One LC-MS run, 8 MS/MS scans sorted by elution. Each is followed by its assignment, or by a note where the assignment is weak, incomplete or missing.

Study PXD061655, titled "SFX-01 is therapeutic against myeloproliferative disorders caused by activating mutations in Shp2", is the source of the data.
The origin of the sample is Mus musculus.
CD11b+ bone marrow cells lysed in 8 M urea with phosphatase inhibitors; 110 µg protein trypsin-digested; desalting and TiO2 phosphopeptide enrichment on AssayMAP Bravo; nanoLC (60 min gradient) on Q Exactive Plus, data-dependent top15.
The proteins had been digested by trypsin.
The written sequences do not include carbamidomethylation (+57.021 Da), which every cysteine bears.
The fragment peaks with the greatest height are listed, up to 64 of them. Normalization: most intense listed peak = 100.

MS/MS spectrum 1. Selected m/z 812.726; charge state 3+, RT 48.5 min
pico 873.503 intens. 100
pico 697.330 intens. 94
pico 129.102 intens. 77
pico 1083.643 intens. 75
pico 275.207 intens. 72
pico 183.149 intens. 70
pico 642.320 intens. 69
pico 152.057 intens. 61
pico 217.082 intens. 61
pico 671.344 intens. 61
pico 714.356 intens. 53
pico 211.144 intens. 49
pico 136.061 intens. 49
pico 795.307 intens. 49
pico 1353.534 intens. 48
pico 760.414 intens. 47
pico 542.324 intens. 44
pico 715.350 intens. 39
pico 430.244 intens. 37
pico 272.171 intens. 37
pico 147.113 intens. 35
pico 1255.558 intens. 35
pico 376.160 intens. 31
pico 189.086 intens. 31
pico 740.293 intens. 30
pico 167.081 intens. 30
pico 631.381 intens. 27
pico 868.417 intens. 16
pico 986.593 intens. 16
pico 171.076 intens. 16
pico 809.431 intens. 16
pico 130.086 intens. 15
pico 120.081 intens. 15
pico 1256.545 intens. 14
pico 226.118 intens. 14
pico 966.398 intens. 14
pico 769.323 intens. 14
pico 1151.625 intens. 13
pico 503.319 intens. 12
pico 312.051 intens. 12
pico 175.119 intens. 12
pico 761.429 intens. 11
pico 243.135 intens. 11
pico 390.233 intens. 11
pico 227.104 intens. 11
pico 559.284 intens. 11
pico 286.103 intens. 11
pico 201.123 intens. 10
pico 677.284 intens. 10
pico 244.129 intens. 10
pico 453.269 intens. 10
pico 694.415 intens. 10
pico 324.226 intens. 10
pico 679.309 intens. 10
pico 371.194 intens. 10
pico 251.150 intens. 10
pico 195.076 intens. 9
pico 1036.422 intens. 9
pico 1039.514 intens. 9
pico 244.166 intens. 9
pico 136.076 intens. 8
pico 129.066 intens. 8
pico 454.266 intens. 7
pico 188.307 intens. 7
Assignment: TDSVRT[Phospho]PESEGNPLLEQLDKK
Probability correct: 80%
Competing matches: TDS[Phospho]VRTPESEGNPLLEQLDKK (15%)
Species: Mus musculus
Fragment annotation (best match):
129.102	y1-H2O
130.086	y1-NH3
147.113	y1
183.149	internal PL-CO
189.086	a2
211.144	internal PL
217.082	b2
227.104	internal PE
243.135	internal LE
244.129	internal DK
275.207	y2
286.103	b3-H2O
324.226	internal PLL
371.194	internal LEQ
390.233	y3
453.269	internal PLLE
503.319	y4
542.324	y9 2+
559.284	b5
631.381	y5
642.320	b6-H3PO4
694.415	internal PLLEQL
740.293	b6
760.414	y6
868.417	b8-H3PO4
873.503	y7
966.398	b8
986.593	y8
1083.643	y9
1255.558	b12-H3PO4
1353.534	b12

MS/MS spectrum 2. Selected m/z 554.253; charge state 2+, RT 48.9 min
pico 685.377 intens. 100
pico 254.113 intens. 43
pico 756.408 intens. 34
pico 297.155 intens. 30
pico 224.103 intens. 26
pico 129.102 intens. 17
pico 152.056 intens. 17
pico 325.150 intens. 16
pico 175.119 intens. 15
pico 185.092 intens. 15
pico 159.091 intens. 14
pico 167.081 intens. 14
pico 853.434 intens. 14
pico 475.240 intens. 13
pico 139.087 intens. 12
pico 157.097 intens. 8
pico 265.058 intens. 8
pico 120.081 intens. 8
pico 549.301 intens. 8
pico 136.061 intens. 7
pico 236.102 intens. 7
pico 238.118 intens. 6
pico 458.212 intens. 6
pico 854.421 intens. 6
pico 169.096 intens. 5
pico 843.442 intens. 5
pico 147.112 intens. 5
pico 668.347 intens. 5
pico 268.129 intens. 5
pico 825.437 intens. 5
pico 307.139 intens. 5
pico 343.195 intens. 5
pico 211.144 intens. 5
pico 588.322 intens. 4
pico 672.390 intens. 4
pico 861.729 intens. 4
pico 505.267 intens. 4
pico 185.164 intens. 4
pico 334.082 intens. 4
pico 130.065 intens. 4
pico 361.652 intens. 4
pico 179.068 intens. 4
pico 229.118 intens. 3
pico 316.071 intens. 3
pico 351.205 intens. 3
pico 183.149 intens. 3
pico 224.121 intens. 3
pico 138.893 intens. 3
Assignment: S[Phospho]PSAPINWR
Probability correct: 98%
Explained intensity: 61%; Species: Mus musculus
Fragment annotation:
157.097	internal PS-CO
159.091	W immonium
167.081	b2-H3PO4
169.096	internal AP
175.119	y1
183.149	internal PI-CO
185.092	internal PS
211.144	internal PI
254.113	b3-H3PO4
265.058	b2
325.150	b4-H3PO4
334.082	b3-H2O
343.195	y5 2+
458.212	y3-NH3
475.240	y3
505.267	precursor-H3PO4 2+
588.322	y4
668.347	y5-NH3
685.377	y5
756.408	y6
825.437	y7-H2O
843.442	y7

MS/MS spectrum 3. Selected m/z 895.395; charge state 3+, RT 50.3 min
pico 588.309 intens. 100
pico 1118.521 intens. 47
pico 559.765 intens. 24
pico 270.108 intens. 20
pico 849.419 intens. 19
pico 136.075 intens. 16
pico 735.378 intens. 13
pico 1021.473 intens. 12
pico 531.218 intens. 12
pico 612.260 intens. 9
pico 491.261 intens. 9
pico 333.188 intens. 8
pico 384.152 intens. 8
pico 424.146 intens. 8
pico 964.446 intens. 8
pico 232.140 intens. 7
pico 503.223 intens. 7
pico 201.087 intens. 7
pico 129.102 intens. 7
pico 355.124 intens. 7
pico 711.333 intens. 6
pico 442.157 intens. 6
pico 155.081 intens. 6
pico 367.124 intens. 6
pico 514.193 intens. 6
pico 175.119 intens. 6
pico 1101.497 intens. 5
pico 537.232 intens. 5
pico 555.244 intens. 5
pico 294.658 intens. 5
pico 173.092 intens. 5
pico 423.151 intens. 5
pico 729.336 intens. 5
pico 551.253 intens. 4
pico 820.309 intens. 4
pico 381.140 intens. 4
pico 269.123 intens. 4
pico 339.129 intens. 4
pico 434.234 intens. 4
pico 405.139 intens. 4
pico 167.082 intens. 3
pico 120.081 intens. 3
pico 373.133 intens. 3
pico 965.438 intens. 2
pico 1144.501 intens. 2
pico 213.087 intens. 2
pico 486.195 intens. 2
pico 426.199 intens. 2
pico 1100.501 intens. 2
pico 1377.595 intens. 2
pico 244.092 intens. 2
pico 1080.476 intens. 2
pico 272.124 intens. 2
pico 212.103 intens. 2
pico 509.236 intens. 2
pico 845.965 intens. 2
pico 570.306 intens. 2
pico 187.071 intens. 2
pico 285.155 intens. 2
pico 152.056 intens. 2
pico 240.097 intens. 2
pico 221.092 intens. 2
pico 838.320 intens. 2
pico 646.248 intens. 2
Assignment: EGADSLGVQGTEYGSDPGDNFPGTTGR
Probability correct: 99%
Explained intensity: 81%; Species: Mus musculus
Fragment annotation:
120.081	F immonium
136.075	Y immonium
155.081	internal PG
175.119	y1
187.071	b2
213.087	internal DP
221.092	internal YG
232.140	y2
240.097	b3-H2O
244.092	internal GAD
270.108	internal DPG
285.155	internal GVQ
294.658	y6 2+
333.188	y3
355.124	b4-H2O
373.133	b4
384.152	internal PGDN
423.151	internal YGSD
434.234	y4
442.157	b5-H2O
491.261	y5
531.218	internal PGDNF
551.253	y11-NH3 2+
555.244	b6-H2O
559.765	y11 2+
588.309	y6
612.260	b7-H2O
711.333	b8-H2O
729.336	b8
735.378	y7
849.419	y8
964.446	y9
1021.473	y10
1100.501	y11-H2O
1101.497	y11-NH3
1118.521	y11
1144.501	b12
1377.595	y14

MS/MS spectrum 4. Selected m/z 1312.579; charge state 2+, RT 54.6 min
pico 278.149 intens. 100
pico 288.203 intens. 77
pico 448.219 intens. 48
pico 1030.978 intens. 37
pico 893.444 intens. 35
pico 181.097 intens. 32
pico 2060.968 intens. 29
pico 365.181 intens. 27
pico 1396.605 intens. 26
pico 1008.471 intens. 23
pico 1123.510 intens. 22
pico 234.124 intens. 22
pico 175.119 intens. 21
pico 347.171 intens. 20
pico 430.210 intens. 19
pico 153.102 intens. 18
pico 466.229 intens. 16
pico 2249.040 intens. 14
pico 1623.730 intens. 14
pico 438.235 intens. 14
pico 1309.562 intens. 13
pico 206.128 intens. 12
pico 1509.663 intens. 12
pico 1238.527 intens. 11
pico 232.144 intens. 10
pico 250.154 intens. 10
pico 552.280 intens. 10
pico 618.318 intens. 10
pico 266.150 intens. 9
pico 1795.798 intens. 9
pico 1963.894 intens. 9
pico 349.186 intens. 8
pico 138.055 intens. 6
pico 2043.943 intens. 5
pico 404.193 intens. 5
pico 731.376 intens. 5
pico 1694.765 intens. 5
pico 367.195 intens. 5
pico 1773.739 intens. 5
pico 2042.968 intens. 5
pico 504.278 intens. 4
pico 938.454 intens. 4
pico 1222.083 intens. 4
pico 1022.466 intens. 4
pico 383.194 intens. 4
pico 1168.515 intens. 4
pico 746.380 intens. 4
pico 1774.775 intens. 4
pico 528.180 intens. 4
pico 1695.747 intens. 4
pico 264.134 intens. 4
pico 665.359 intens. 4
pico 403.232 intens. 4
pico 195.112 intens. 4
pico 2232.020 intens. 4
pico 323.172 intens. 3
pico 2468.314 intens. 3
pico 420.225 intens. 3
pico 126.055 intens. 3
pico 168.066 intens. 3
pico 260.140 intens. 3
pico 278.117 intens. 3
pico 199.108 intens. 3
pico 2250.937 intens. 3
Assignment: T[Phospho]PPSTPPATANLSADDDFQNTDLR
Probability correct: 80%
Competing matches: TPPST[Phospho]PPATANLSADDDFQNTDLR (15%)
Species: Mus musculus
Fragment annotation (best match):
175.119	y1
181.097	b2-H3PO4
195.112	internal PP
199.108	internal TP
266.150	internal PPA
278.149	b3-H3PO4
288.203	y2
365.181	b4-H3PO4
367.195	internal TPPA
383.194	internal PPST
403.232	y3
438.235	internal PPATA
466.229	b5-H3PO4
504.278	y4
552.280	internal PPATAN
618.318	y5
731.376	b8-H3PO4
746.380	y6
893.444	y7
1008.471	y8
1022.466	y19-NH3 2+
1030.978	y19 2+
1123.510	y9
1222.083	y23 2+
1238.527	y10
1309.562	y11
1396.605	y12
1509.663	y13
1623.730	y14
1694.765	y15
1795.798	y16
1963.894	y18
2042.968	y19-H2O
2043.943	y19-NH3
2060.968	y19
2232.020	y21-NH3
2249.040	y21

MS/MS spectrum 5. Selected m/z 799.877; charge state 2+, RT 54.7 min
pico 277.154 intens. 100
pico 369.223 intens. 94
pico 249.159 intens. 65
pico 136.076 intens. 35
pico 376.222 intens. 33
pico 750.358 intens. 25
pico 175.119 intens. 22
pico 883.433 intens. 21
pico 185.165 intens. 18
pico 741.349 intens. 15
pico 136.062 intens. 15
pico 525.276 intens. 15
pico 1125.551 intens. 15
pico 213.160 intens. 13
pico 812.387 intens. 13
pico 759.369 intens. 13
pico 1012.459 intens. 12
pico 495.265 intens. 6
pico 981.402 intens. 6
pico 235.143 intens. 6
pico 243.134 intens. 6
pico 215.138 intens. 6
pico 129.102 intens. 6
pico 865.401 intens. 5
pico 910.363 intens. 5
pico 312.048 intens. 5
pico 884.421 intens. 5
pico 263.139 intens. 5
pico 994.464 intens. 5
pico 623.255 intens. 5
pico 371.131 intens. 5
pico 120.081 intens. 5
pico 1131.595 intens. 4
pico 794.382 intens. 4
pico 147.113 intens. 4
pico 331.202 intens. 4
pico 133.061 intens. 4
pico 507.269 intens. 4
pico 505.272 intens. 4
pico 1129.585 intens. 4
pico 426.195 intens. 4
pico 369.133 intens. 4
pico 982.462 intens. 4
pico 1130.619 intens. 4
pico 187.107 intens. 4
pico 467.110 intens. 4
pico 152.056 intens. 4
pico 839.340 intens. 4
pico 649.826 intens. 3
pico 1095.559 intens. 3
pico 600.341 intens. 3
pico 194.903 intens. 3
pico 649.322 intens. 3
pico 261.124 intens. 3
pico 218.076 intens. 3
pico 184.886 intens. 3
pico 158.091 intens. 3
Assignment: LYVLEAATDSS[Phospho]PPR
Probability correct: 85%
Competing matches: LYVLEAATDS[Phospho]SPPR (15%)
Explained intensity: 74%; Species: Mus musculus
Fragment annotation (best match):
136.076	Y immonium
158.091	y1-NH3
175.119	y1
185.165	internal VL-CO
213.160	internal VL
215.138	internal LE-CO
235.143	internal YV-CO
243.134	internal LE
249.159	a2
263.139	internal YV
277.154	b2
369.223	y3
376.222	b3
525.276	y5-H3PO4
600.341	b5-H2O
623.255	y5
741.349	y7-H3PO4
812.387	y8-H3PO4
883.433	y9-H3PO4
910.363	y8
981.402	y9
1012.459	y10-H3PO4
1125.551	y11-H3PO4

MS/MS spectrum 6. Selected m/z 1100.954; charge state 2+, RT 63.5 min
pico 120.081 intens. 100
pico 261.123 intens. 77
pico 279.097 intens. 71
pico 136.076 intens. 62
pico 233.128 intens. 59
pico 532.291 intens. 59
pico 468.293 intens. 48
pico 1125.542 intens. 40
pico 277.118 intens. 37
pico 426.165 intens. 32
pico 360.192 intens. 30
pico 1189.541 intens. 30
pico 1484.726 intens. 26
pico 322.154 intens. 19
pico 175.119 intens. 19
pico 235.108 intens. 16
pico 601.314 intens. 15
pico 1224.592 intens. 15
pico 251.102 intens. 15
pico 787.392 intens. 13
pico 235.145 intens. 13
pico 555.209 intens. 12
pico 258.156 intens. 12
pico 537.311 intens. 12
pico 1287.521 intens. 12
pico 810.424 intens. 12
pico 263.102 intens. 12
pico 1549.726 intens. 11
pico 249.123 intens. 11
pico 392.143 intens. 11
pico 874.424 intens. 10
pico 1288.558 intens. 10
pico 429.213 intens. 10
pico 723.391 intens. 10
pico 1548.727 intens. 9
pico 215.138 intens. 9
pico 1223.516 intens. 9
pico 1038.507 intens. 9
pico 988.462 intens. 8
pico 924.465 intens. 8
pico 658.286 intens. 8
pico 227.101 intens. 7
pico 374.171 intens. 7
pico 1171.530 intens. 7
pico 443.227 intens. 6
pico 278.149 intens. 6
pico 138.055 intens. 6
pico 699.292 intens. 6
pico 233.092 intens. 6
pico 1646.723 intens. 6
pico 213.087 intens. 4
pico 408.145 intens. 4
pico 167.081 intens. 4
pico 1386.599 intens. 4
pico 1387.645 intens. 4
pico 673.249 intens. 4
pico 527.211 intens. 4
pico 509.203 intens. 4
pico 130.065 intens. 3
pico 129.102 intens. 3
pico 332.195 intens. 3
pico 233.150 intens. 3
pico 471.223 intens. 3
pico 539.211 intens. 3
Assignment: YDFEPYVSNNSWS[Phospho]PIM[Oxidation]R
Probability correct: 99%
Explained intensity: 77%; Species: Mus musculus
Fragment annotation:
120.081	F immonium
136.076	Y immonium
175.119	y1
227.101	internal EP
233.128	internal PY-CO
235.108	internal DF-CO
249.123	internal FE-CO
251.102	a2
258.156	y2-CH4SO
261.123	internal PY
263.102	internal DF
277.118	internal FE
279.097	b2
322.154	y2
360.192	internal PYV
374.171	internal FEP
392.143	internal DFE
426.165	b3
468.293	y4-CH4SO
527.211	a4
532.291	y4
555.209	b4
601.314	y5-H3PO4
699.292	y5
787.392	y6-H3PO4
874.424	y7-H3PO4
988.462	y8-H3PO4
1189.541	y10-H3PO4
1223.516	y10-CH4SO
1287.521	y10
1386.599	y11
1548.727	y13-H3PO4
1549.726	y13-H3PO4 isotope
1646.723	y13

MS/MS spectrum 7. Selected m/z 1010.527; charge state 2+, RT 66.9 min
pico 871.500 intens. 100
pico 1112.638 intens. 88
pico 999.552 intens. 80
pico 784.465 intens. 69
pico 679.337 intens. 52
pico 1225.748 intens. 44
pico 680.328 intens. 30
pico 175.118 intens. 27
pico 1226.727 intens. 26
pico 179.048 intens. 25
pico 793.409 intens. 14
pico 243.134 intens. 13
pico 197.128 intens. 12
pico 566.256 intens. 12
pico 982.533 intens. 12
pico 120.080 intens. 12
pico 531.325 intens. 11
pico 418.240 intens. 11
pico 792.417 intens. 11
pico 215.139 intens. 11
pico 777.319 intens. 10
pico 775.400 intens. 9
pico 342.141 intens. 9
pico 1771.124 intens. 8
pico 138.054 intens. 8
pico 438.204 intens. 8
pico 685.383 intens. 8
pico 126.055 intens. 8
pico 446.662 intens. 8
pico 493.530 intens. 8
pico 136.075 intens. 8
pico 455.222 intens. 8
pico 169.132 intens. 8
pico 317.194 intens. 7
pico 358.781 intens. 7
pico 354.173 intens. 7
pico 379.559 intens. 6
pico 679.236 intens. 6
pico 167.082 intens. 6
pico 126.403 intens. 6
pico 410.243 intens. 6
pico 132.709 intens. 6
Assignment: ELTGS[Phospho]NLLLQSPGVLTAAR
Probability correct: 70%
Competing matches: ELT[Phospho]GSNLLLQSPGVLTAAR (25%)
Species: Mus musculus
Fragment annotation (best match):
175.118	y1
215.139	a2
243.134	b2
317.194	y3
418.240	y4
531.325	y5
777.319	b7-H2O
784.465	y8
871.500	y9
982.533	y10-NH3
999.552	y10
1112.638	y11

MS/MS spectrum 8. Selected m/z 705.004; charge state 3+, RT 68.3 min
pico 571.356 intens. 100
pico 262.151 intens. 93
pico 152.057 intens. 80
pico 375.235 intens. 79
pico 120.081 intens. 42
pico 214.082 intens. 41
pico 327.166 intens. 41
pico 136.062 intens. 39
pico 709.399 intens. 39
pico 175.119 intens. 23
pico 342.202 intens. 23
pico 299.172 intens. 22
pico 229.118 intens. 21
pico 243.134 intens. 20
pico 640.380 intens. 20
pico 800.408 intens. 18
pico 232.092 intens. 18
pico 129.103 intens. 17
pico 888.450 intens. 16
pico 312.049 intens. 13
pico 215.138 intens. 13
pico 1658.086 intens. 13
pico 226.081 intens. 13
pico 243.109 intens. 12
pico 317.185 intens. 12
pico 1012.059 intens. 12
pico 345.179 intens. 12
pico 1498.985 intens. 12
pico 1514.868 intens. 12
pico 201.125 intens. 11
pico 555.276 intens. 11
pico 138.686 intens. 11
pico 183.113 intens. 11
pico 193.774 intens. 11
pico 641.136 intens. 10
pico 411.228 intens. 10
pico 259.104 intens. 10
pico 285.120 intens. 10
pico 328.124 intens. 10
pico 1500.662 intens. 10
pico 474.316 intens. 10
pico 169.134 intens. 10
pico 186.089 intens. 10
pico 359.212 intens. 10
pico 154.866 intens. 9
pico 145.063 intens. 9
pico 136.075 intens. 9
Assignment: SGSIVELLAGGGSSCS[Phospho]PVLSR
Probability correct: 90%
Explained intensity: 60%; Species: Mus musculus
Fragment annotation:
145.063	b2
175.119	y1
183.113	internal SI-H2O
186.089	internal AGG
201.125	internal SI
214.082	b3-H2O
215.138	internal EL-CO
229.118	internal VE
232.092	b3
243.109	internal AGGG
243.134	internal EL
259.104	internal GGGS
262.151	y2
299.172	internal LAGG
317.185	a4
327.166	b4-H2O
342.202	internal IVE
345.179	b4
375.235	y3
555.276	b6-H2O
571.356	y5
640.380	y6-H3PO4
800.408	y7-H3PO4